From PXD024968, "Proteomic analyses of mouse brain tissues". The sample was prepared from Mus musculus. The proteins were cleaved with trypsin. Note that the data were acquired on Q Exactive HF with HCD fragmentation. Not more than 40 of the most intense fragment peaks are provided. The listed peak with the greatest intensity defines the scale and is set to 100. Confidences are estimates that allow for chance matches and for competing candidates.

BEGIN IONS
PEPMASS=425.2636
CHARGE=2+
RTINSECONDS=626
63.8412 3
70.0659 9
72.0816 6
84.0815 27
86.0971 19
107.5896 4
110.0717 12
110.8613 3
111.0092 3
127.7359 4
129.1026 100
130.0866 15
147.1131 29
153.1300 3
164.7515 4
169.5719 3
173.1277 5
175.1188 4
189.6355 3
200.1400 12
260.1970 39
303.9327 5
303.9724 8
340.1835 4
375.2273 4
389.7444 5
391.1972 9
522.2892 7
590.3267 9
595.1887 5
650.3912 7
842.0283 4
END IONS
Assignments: imm(K-NH3) (84.0815); imm(L/I) (86.0971); y1-H2O (129.1026); y1-NH3 (130.0866); y1 (147.1131); b2 (200.1400); y2 (260.1970); y3 (375.2273); y6 2+ (389.7444); internal KFD (391.1972); y4 (522.2892); b5 (590.3267); y5 (650.3912)
Rank 1: AKKFDIK
Reliability: 0.99
Alternatives: none in contention
PTMs: none
Molecular formula: C40H68N10O10
Monoisotopic mass: 848.5120 Da
Explained intensity: 75%
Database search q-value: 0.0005
Protein match: Nebulin (Neb, A0A571BF58)
Neutral mass: 848.513 Da